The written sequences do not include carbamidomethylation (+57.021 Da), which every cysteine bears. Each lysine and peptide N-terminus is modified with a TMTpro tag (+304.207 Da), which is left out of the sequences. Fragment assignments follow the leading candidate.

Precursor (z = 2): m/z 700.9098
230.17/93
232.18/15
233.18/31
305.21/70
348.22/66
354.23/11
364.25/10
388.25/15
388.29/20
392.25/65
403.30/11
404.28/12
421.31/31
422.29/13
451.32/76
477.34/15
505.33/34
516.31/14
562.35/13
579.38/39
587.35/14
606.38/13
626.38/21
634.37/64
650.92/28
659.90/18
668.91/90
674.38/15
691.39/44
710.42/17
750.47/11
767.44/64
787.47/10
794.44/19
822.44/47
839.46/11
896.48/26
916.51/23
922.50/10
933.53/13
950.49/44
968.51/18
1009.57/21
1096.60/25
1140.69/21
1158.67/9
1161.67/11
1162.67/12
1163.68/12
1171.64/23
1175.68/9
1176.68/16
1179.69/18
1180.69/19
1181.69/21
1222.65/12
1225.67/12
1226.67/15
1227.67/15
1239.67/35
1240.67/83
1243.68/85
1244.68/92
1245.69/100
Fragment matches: 451.32 [y(1)], 579.38 [y(2)], 710.42 [y(3)], 767.44 [y(4)], 896.48 [y(5)], 1009.57 [y(6)], 392.25 [b(1)], 505.33 [b(2)], 634.37 [b(3)], 691.39 [b(4)], 822.44 [b(5)], 950.49 [b(6)], 562.35 [y(2)-NH3], 364.25 [a(1)], 477.34 [a(2)], 606.38 [a(3)], 794.44 [a(5)], 922.50 [a(6)], 305.21 [whole tag]
Candidate sequences: {"SLEGMQK": "99%"}
Mods: only the fixed ones | Molecular formula: C48[13C]14H107N11[15N]4O18S | Matched intensity: 36% | Backbone bonds with an ion: 6 of 6 | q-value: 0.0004 | From protein: Anaphase-promoting complex subunit 7 (ANAPC7, Q9UJX3) | Taxon: Homo sapiens | Stretches of unproven order: none

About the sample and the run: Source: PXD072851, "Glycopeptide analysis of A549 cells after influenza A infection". The sample: organism: Homo sapiens; influenza A virus; strain: A549; material: cells; fraction: F13. The enzyme used for digestion was trypsin. MS/MS fragmentation: HCD.